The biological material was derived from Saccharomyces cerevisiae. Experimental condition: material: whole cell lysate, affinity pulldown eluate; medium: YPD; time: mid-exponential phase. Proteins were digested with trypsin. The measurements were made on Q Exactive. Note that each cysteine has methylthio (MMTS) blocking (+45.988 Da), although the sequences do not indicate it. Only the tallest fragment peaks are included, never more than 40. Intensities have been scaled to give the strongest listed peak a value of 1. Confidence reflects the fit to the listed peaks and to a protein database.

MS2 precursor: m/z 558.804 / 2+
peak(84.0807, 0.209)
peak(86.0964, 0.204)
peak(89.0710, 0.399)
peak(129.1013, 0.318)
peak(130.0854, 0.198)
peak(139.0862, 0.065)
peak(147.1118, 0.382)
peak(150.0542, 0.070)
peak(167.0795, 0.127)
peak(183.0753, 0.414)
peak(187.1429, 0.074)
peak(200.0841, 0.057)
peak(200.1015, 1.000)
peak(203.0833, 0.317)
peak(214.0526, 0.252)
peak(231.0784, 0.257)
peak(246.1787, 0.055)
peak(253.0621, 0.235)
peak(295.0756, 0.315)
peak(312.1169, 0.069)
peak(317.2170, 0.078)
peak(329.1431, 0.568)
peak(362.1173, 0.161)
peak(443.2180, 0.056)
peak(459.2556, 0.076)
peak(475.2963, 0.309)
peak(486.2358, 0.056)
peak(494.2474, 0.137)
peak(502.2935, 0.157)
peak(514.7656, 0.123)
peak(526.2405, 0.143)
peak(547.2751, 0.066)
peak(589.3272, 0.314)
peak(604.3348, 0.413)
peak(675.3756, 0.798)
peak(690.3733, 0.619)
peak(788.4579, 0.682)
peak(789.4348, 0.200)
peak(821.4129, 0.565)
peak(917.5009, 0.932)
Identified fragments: y1 (147.1118) | y4 (475.2963) | y5 (604.3348) | y6 (675.3756) | y7 (788.4579) | y8 (917.5009) | y8(2+) (459.2556) | b2 (200.1015) | b3 (329.1431) | y1-H2O (129.1013) | y1-NH3 (130.0854) | y9-NH3(2+) (514.7656) | b2-NH3 (183.0753) | b3-NH3 (312.1169) | Imm-K-NH3 (84.0807) | Imm-L/I (86.0964)
Call: AQELAEATRK (confidence 99%)
Molecular formula: C46H81N15O17
Calculated monoisotopic mass: 1115.5935 Da
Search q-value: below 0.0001
Measured neutral mass: 1115.593 Da
Further peaks fit a co-eluting peptide: M(ox)M(ox)MTSGQAVK/2 at m/z 558.25, with y2 (246.1787) | b2 (295.0756) | y3 (317.2170) | y5 (502.2935) | y6 (589.3272) | y7 (690.3733) | y8 (821.4129)